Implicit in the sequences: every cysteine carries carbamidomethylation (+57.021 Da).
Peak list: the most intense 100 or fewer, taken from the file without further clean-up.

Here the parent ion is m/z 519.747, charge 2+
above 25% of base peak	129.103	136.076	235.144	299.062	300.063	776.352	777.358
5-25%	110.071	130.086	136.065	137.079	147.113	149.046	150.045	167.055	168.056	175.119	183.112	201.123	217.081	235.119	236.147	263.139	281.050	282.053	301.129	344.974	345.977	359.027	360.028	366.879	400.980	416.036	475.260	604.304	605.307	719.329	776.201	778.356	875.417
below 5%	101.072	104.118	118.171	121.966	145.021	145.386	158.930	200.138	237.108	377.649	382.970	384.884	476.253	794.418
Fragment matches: {"101.072": "Imm-Q", "136.076": "Imm-Y", "137.079": "Imm-Y 13C", "175.119": "y1", "235.144": "a2", "236.147": "a2 13C", "263.139": "b2", "475.260": "y4", "604.304": "y5", "605.307": "y5 13C", "719.329": "y6", "776.352": "y7", "777.358": "y7 13C", "778.356": "y7 13C2", "875.417": "y8"}
Best hit: YVGDEAQTR
Estimated probability: 99%
Modifications: none
Formula: C43H67N13O17
Monoisotopic mass: 1037.4778 Da
Matched intensity: 49%
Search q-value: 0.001
Protein: Actin-2 (H312_02253, A0A059F032)
Residues: 53-61
Species: Anncaliia algerae
Residues the ladder does not order: A6-T8

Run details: Organism(s): Anncaliia algerae. Conditions of this sample: material: purified polar tubes from germinated spores; extract: 2.5% SDS extract. Peptides were produced with trypsin as the protease. The spectra come from Q Exactive HF, and fragmentation was by HCD.